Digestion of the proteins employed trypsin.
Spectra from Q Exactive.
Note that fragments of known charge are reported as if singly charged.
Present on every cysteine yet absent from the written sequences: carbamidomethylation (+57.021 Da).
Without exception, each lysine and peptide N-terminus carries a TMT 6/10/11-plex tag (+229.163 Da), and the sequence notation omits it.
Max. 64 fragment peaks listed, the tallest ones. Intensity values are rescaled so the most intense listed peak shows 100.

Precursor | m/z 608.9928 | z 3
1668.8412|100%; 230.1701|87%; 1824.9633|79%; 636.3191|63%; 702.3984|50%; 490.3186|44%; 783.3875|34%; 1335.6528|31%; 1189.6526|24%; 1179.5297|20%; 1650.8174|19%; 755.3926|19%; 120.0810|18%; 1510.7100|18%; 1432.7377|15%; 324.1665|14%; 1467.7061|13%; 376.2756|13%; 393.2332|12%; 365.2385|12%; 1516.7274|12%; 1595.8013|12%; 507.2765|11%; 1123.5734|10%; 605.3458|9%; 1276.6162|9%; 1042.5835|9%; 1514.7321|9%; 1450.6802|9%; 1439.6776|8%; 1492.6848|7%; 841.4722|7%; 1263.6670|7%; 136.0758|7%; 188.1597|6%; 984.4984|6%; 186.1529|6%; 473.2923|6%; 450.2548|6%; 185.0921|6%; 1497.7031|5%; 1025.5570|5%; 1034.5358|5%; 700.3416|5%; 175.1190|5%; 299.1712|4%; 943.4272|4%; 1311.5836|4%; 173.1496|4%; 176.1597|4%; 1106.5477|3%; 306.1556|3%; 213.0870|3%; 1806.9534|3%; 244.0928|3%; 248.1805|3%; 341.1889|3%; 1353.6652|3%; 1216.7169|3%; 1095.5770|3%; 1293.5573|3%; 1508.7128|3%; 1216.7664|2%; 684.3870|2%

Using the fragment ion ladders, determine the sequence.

Taking the precursor at m/z 608.9928 with its charge of 3+, we get a neutral mass of 1823.957 Da.

y ions read from the C-terminal end; the starting point is water plus a proton (19.018):
y1 376.2756: +357.2578 = K(+229.16)
y2 490.3186: +114.0430 = N
y3 605.3458: +115.0272 = D
y4 702.3984: +97.0526 = P
y ion 1042.5835: +340.1851 = a gap of unknown composition
y ion 1189.6526: +147.0691 = F
y ion 1432.7377: +243.0851 = maybe D + Q, or E + N, or G + W; order not shown
Delta mass, final y ion to intact peptide (MH+): 392.23 = Y with the terminal +229.16

The b series is read from the N-terminus and starts from a proton (1.007):
b1 393.2332: +392.2259 = Y with the terminal +229.16
b2 450.2548: +57.0216 = G
b3 507.2765: +57.0217 = G
b4 636.3191: +129.0426 = E
b5 783.3875: +147.0684 = F
b ion 1123.5734: +340.1859 = a gap of unknown composition
b ion 1335.6528: +212.0794 = maybe D + P; order not shown
Step from the final b ion to the whole peptide (MH+ - H2O): 471.30 = maybe K(+229.16) + N; order not shown

These steps get as far as YGGEF<gap 340.1859>PDNK, leaving the gaps open.

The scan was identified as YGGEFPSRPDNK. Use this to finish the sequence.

PSR accounts for the 340.1859 gap (calc. 340.186).
Whole peptide: calculated 1823.957 Da, measured 1823.957.

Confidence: 99%
Marked peaks: imm(F) = 120.0810, imm(Y) = 136.0758, int(PS) = 185.0921, int(PD) = 213.0870, whole tag = 230.1701, int(GGE) = 244.0928, a1 = 365.2385, y1 = 376.2756, b1 = 393.2332, b2 = 450.2548, y2-NH3 = 473.2923, y2 = 490.3186, b3 = 507.2765, y3 = 605.3458, b4 = 636.3191, y4-H2O = 684.3870, y4 = 702.3984, a5 = 755.3926, b5 = 783.3875, y5-NH3 = 841.4722, y7-NH3 = 1025.5570, y7 = 1042.5835, a8 = 1095.5770, b8-NH3 = 1106.5477, b8 = 1123.5734, y8 = 1189.6526, b10 = 1335.6528, y11 = 1432.7377, p = 1824.9633